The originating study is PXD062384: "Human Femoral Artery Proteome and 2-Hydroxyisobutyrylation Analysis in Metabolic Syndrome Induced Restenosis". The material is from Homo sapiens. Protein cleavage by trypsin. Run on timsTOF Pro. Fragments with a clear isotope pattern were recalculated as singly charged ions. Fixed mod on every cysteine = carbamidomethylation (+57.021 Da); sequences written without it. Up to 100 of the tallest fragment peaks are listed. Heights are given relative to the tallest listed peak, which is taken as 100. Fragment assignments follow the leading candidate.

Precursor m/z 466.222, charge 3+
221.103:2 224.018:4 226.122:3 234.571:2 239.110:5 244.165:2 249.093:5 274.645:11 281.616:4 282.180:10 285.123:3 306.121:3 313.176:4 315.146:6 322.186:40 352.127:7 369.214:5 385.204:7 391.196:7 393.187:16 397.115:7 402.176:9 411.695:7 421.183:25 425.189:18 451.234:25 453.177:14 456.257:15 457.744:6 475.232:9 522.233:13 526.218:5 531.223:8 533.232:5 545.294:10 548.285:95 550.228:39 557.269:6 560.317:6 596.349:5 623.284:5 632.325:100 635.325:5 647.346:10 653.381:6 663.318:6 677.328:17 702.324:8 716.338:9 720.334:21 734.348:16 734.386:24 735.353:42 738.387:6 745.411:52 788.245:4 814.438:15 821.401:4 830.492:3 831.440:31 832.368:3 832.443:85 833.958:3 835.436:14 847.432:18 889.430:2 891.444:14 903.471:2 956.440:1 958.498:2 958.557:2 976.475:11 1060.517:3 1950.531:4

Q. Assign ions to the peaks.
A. 322.186 = y2, 451.234 = y3, 226.122 = y3(2+), 548.285 = y4, 274.645 = y4(2+), 677.328 = y5, 734.348 = y6, 847.432 = y7, 976.475 = y8, 557.269 = y9(2+), 421.183 = b4, 550.228 = b5, 663.318 = b6, 720.334 = b7, 425.189 = b8(2+), 716.338 = y6-18, 702.324 = b7-18, 393.187 = a4, 522.233 = a5, 453.177 = int GEHE

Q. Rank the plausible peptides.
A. PGEHELGEPEFR
How sure: 0.99